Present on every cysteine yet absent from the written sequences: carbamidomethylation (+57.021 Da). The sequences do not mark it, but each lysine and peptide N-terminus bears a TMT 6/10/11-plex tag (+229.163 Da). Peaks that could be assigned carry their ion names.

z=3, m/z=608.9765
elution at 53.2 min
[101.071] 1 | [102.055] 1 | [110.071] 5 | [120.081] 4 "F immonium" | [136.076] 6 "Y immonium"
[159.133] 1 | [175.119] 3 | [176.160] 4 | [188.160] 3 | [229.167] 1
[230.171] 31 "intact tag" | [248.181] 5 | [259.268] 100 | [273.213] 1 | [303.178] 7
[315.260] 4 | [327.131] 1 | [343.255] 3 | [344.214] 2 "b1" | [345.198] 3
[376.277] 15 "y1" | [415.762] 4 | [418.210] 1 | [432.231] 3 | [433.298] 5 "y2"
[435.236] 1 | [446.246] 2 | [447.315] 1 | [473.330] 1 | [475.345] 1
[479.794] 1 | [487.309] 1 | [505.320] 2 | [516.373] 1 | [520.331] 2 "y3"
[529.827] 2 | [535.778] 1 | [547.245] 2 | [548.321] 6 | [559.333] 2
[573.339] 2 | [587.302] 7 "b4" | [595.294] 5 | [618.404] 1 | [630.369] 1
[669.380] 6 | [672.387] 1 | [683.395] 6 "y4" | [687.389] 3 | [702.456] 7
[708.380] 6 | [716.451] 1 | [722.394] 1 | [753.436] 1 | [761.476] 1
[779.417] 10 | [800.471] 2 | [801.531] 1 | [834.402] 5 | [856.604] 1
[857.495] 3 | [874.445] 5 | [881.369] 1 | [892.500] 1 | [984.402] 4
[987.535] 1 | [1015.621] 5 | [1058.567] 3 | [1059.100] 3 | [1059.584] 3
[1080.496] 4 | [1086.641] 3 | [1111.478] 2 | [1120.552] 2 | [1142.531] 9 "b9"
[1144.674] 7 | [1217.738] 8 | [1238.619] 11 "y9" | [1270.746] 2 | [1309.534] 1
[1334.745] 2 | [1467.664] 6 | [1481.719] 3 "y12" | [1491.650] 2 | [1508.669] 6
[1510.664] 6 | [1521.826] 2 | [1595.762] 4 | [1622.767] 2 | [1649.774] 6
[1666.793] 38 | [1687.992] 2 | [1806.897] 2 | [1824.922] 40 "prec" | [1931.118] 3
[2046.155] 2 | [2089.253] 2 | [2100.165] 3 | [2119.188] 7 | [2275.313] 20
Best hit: NAGDFTAVDYSGK with a sodium ion in place of a proton (+21.982 Da); the site is not settled
Reliability: 40%
Other contenders: none
Measured neutral mass: 1823.908 Da

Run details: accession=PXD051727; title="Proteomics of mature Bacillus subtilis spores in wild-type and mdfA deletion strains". Sample organism: Bacillus subtilis PY79. Sample conditions: strain: PY79; material: mature spores; extract: high pH reversed-phase peptide fraction; fraction: 3. Digestion protease: trypsin. Acquisition was done on Orbitrap Fusion.